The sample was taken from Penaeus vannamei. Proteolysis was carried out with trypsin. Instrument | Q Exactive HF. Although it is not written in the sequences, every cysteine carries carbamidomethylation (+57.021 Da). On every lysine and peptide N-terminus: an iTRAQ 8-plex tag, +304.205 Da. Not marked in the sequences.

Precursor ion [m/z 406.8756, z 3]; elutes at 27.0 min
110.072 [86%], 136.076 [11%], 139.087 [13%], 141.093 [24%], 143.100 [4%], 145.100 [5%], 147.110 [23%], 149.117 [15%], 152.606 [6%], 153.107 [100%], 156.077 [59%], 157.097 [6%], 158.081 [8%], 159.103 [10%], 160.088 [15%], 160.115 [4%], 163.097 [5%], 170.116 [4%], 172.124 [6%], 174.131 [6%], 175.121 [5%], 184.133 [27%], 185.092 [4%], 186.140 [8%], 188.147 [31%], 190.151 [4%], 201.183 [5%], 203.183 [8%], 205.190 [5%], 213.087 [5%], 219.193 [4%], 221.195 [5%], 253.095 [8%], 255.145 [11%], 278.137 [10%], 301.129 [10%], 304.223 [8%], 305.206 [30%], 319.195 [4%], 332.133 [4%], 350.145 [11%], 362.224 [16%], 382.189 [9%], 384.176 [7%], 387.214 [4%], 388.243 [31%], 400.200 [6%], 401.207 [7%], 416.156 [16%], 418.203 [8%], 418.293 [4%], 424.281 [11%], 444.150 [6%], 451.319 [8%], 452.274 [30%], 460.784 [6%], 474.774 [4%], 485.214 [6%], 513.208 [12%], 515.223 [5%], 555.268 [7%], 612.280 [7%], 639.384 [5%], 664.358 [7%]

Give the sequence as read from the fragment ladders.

Taking the precursor at m/z 406.8756 with its charge of 3+, we get a neutral mass of 1217.605 Da.

y series read C-terminus first; origin at water plus a proton (19.018):
y1 156.077: +137.059 = H
y2 255.145: +99.068 = V
y3 418.203: +163.058 = Y
y4 555.268: +137.065 = H
Whole peptide (MH+) minus the last y ion: 663.34 = residues not identified by this step

b series (read from the N-terminus; start 1.007, a proton):
b1 452.274: +451.267 = F with the terminal +304.21
b3 664.358: +212.084 = a gap, perhaps D + P

The steps fix F[212.084]HYVH, where a mass stands for residues that they leave open.

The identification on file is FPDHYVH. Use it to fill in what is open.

- PD: calculated 212.080, observed 212.084
Peptide mass: 1217.614 Da (calculated).

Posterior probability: 0.95
Ions assigned:
immonium H	110.07
immonium Y	136.08
y1	156.08
y2	255.15
y4++	278.14
int PDH	350.15
y6++	384.18
y3-H2O	400.20
b4++	401.21
int DHY	416.16
y3	418.20
a1	424.28
b1	452.27
int PDHY	513.21
int DHYV	515.22
y4	555.27
int PDHYV	612.28
b3	664.36